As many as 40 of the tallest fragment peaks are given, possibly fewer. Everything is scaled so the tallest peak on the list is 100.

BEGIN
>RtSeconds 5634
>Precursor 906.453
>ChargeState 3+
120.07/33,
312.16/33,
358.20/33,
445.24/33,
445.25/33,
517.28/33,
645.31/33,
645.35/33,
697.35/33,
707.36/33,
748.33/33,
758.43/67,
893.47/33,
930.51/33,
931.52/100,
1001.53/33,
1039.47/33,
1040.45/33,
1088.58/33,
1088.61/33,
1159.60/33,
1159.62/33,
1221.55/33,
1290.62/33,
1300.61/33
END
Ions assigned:
358.20	y4
445.24	y5 +S
645.31	y7 +EA
1001.53	y11
1088.58	y12 +S
1159.60	y13 +A
1290.62	y14 +M
1039.47	b9
Best hit: KYPDVSYADLFQMASATAIEASGGPK (confidence 0.90)
Modified residues: none; Monoisotopic mass: 2716.3054 Da; Share of listed intensity explained: 29%; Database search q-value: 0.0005; Precursor neutral mass: 2716.337 Da; Order not shown by the fragments: K1-D9, L10-Q12, A16-I19, E20-A21, G23-K26

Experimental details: The sample was sourced from Chlamydomonas reinhardtii. Peptides were produced with trypsin as the protease. The instrument was TripleTOF 5600.